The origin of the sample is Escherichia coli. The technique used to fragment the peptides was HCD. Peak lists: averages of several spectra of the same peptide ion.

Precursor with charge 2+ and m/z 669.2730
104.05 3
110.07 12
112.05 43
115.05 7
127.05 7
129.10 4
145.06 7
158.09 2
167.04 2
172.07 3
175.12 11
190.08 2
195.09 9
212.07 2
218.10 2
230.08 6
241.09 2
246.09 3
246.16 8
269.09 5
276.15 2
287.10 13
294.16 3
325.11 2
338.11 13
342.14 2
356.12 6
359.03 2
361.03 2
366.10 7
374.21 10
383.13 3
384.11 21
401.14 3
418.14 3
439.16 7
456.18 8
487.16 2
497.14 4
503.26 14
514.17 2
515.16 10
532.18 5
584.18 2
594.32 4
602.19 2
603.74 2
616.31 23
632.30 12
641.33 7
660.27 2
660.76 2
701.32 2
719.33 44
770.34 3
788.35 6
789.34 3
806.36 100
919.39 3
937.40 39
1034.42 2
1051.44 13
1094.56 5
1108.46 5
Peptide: GGN[Deamidated]GNMSSEEQAR, probability 0.99
Formula: C49H80N18O24S | Theoretical neutral mass: 1336.5314 Da | Backbone bonds with an ion: 11 of 12 | From protein: Peptidoglycan-associated lipoprotein (pal, P0A912) | Organism: Escherichia coli
Peak identities: imm(M) = 104.05, b2 = 115.05, y1-NH3 = 158.09, internal-GN = 172.07, y1 = 175.12, b3-H2O = 212.07, internal-NM-CO = 218.10, b3 = 230.08, internal-NM = 246.09, y2 = 246.16, b4-H2O = 269.09, b4 = 287.10, y3 = 374.21, b5-H2O = 383.13, b5-NH3 = 384.11, b5 = 401.14, internal-N[Deamidated]GNM = 418.14, y4 = 503.26, b6-H2O = 514.17, b6-NH3 = 515.16, b6 = 532.18, b7-NH3 = 602.19, y11-NH3^2+ = 603.74, y5 = 632.30, prec-H2O^2+ = 660.27, prec-NH3^2+ = 660.76, y6-H2O = 701.32, y6 = 719.33, y7-H2O = 788.35, y7-NH3 = 789.34, y7 = 806.36, y8-H2O = 919.39, y8 = 937.40, y9-NH3 = 1034.42, y9 = 1051.44, y10 = 1108.46